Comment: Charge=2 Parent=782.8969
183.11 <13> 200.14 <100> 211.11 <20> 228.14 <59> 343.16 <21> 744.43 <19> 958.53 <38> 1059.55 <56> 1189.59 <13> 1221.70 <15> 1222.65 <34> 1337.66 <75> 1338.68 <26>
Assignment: NLDYTDVLNQLEK
How sure: 90%
Chemical formula: C68H109N17O25
Monoisotopic mass: 1563.7781 Da
Bonds covered: 4 of 12
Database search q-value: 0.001
Species: Ramazzottius varieornatus
Order not fixed by the main ion series: N1-L2, Y4-T5, D6-V7, L8-K13
Annotated peaks: 200.14: a2; 211.11: b2-NH3; 228.14: b2; 343.16: b3; 744.43: y6; 958.53: y8; 1222.65: y10; 1337.66: y11

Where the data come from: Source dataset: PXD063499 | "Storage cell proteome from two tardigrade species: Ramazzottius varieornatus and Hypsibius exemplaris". Species in the dataset: Ramazzottius varieornatus and Hypsibius exemplaris. The digesting enzyme was trypsin. Spectra were recorded on Orbitrap Exploris 480 using HCD fragmentation.